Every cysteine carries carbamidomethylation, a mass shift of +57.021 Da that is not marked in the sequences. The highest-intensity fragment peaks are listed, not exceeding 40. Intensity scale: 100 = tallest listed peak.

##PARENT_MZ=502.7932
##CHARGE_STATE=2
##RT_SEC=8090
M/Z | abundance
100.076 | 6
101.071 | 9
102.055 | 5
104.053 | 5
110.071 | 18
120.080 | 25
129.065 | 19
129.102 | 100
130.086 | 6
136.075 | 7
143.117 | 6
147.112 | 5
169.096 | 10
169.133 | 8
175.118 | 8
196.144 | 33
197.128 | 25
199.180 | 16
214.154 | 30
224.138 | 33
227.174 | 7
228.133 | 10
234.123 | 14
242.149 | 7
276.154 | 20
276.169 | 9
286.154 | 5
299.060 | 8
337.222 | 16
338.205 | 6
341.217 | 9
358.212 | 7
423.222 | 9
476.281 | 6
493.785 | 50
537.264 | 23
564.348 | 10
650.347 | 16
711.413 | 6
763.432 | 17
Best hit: QIIINFKE
Match confidence: 99%
Modifications: none | Elemental formula: C47H77N11O13 | Calculated monoisotopic mass: 1003.5702 Da | Precursor error: +1.6 ppm | Intensity explained: 53% | Backbone bonds with an ion: 5 of 7 | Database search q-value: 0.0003 | Species: Brugia malayi | Stretches of unproven order: Q1-I2, K7-E8
Peak labels: a1 (101.071), E immonium (102.055), F immonium (120.080), internal II-CO (199.180), a2 (214.154), b2-H2O (224.138), internal II (227.174), internal IN (228.133), b2 (242.149), y2 (276.154), internal FK (276.169), b3-H2O (337.222), b3-NH3 (338.205), internal IIN (341.217), y3 (423.222), precursor-H2O²⁺ (493.785), y4 (537.264), b5-H2O (564.348), y5 (650.347), b6-H2O (711.413), y6 (763.432)

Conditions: The origin of the sample is Brugia malayi. Sample details: material: whole worms; time: adult male; treatment: PNGase F deglycosylation in 18O water; extract: total tryptic peptides (no enrichment). Enzyme used for proteolysis: trypsin. What were the spectra measured on? Q Exactive.